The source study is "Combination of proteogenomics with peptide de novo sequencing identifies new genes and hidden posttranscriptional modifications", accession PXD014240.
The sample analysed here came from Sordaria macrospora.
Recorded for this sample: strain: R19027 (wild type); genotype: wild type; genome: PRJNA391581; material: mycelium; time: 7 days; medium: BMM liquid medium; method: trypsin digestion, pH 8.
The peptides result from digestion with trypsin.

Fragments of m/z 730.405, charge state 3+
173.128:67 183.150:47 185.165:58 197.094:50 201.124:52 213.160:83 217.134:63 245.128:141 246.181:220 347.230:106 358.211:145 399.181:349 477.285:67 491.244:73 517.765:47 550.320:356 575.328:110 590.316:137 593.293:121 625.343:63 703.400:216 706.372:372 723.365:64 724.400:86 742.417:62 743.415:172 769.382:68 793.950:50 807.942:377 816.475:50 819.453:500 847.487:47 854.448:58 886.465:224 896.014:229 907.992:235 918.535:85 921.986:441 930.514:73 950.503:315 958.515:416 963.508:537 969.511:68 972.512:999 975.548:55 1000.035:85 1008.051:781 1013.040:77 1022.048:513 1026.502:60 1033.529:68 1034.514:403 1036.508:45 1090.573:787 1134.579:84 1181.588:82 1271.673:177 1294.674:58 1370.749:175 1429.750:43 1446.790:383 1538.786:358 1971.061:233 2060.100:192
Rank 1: C[+39.9949]VRPPIIVGDISRPAPMTVK - favoured, 70%
What each peak is: 173.128 = internal IS-CO, 185.165 = internal IV-CO, 201.124 = internal IS, 213.160 = internal IV, 246.181 = y2, 347.230 = y3, 399.181 = b3, 550.320 = y10 2+, 575.328 = y5, 593.293 = b5, 706.372 = b6, 724.400 = parent-H2O 3+, 742.417 = y14 2+, 743.415 = y7, 807.942 = b15 2+, 819.453 = b7, 847.487 = y16 2+, 896.014 = y17 2+, 918.535 = b8, 921.986 = b17 2+, 958.515 = b9-NH3, 963.508 = b18-H2O 2+, 969.511 = y9-NH3, 972.512 = b18 2+, 975.548 = b9, 1013.040 = b19-H2O 2+, 1022.048 = b19 2+, 1090.573 = b10, 1271.673 = y12, 1370.749 = y13, 1429.750 = b13-NH3, 1446.790 = b13